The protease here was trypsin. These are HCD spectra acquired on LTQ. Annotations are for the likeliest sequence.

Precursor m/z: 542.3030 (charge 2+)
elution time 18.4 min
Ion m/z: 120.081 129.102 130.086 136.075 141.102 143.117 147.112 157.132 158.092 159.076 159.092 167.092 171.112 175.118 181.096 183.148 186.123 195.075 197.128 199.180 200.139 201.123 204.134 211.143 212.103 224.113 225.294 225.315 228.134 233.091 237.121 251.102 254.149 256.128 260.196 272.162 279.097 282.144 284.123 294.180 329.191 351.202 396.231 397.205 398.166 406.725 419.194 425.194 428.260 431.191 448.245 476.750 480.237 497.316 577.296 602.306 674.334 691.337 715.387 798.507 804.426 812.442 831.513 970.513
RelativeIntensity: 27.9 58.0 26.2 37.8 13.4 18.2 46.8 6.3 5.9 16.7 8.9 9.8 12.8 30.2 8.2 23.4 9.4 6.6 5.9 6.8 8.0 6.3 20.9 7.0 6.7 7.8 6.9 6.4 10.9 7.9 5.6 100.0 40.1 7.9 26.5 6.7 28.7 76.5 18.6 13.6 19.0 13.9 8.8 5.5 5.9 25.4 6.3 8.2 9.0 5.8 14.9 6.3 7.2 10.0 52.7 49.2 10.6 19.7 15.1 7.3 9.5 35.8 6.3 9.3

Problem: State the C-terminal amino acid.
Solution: Arginine, R.

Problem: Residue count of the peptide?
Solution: The peptide has 10 residues.

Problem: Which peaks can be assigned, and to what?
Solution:
- 175.118: y1
- 329.191: y3
- 428.260: y4
- 602.306: y5
- 715.387: y6
- 812.442: y7
- 406.725: y7++
- 970.513: y9
- 171.112: b2
- 272.162: b3
- 158.092: y1-NH3
- 448.245: y8-H2O++
- 476.750: y9-H2O++
- 254.149: b3-H2O
- 351.202: b4-H2O
- 143.117: a2
- 256.128: internal GTP

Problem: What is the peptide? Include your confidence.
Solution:
- IGTPIC[+71.0371]VPGR, 0.90